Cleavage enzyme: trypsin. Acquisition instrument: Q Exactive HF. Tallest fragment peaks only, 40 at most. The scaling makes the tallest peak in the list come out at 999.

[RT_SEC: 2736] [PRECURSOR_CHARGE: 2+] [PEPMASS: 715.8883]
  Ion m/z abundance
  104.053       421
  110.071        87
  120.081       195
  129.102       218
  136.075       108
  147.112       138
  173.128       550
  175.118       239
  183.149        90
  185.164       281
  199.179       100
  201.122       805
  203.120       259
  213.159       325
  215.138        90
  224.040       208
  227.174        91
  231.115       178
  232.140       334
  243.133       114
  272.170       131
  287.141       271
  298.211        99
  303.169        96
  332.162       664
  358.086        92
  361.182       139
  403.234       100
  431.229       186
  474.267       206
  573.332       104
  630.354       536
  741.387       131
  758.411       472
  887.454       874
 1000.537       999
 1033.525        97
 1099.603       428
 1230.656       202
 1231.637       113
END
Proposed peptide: SLMVLEQGVIEGR (0.99)
Mods: none
Theoretical neutral mass: 1429.7599 Da
Intensity explained: 80%
Bond coverage: 11 of 12
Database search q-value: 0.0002
Observed mass: 1429.762 Da
Order taken from the database: S1-L2
Annotated peaks: Imm-M 104.053, a2 173.128, y1 175.118, internal VL-CO 185.164, b2 201.122, internal MV-CO 203.120, internal VL 213.159, internal LE-CO 215.138, internal MV 231.115, y2 232.140, internal LE 243.133, b3 332.162, y3 361.182, a4 403.234, b4 431.229, y4 474.267, y5 573.332, y6 630.354, y7-NH3 741.387, y7 758.411, y8 887.454, y9 1000.537, y10 1099.603, y11 1230.656